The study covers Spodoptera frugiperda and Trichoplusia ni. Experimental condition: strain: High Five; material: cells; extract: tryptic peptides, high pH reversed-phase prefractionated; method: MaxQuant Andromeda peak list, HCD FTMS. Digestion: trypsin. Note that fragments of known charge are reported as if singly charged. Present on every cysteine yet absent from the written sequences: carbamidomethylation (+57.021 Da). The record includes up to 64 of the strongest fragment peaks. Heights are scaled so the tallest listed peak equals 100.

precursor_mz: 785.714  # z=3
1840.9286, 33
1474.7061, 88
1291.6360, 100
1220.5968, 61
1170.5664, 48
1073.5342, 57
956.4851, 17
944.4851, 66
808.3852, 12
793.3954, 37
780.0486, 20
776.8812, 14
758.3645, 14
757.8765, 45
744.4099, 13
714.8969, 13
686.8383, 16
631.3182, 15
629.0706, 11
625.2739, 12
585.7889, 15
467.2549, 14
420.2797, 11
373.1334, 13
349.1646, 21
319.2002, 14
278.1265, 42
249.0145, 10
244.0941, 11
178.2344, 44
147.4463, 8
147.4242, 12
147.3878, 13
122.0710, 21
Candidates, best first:
- QDEAAAALAAATTPQHHHVMER, 90%
PTMs: none | Molecular formula: C98H155N33O33S | Explained intensity: 28% | Backbone bonds with an ion: 9 of 21 | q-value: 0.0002 | From protein: Moesin/ezrin/radixin homolog 1 (LOC113501302, A0A7E5WBV4) | Order not fixed by the main ion series: Q1-D2, A6-L8, P14-H16, H17-R22
Annotation: 808.3852 -> y6; 1170.5664 -> y9; 585.7889 -> y9^2; 686.8383 -> y11^2; 757.8765 -> y13^2; 793.3954 -> y14^2; 1840.9286 -> y17; 956.4851 -> y18^2; 244.0941 -> b2; 373.1334 -> b3; 780.0486 -> precursor-NH3^3